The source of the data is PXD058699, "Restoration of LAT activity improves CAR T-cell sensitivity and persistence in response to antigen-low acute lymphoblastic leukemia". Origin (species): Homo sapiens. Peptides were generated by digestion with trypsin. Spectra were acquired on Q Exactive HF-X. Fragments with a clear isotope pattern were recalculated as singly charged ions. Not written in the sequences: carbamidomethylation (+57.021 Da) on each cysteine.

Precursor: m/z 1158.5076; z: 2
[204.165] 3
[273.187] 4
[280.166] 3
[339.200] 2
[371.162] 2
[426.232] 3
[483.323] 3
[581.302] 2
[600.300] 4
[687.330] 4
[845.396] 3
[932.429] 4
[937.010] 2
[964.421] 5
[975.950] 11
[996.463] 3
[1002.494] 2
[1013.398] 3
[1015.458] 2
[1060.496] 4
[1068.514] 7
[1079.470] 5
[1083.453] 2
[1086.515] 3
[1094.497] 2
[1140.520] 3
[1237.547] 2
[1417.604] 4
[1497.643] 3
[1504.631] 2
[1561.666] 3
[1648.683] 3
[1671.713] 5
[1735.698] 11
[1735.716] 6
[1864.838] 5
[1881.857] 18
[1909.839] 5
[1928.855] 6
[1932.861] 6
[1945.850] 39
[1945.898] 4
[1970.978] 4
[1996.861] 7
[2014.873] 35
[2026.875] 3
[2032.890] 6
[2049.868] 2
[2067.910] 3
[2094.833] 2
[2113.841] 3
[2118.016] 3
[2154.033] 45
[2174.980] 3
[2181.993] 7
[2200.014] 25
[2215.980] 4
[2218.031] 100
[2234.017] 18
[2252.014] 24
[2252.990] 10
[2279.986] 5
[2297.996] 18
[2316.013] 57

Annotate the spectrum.
y3	339.200
y4	426.232
y6	600.300
y7	687.330
y9	845.396
y10	932.429
y11	1079.470
y15	1417.604
y16	1504.631
y17	1561.666
y18	1648.683
y19	1735.716
y21	1945.850
b2	204.165
b3	371.162
b5	581.302
b13	1237.547
b23++	1083.453
y19-CH4SO	1671.713
y21-CH4SO	1881.857
y21-H2O++	964.421
y22-H3PO4	2014.873
y22-H2O	2094.833
b3-H3PO4	273.187
b5-H3PO4	483.323
b23-H3PO4	2067.910
precursor	2316.013

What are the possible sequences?
AK[Label:2H(4)]S[Phospho]PISSGSGGSHM[Oxidation]SGTSSSSGMK[Label:2H(4)]
Probability: 0.99

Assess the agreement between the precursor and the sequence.
The error is -0.2 ppm, given a calculated m/z of 1158.5078.

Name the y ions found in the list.
y3, y4, y6, y7, y9, y10, y11, y15, y16, y17, y18, y19 and y21.

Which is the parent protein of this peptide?
Mediator of RNA polymerase II transcription subunit 1 (MED1, Q15648), residues 1221 to 1244.

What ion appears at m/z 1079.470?
The ion observed at m/z 1079.470 is y11. It represents the last 11 residues (MSGTSSSSGMK), charge 1+.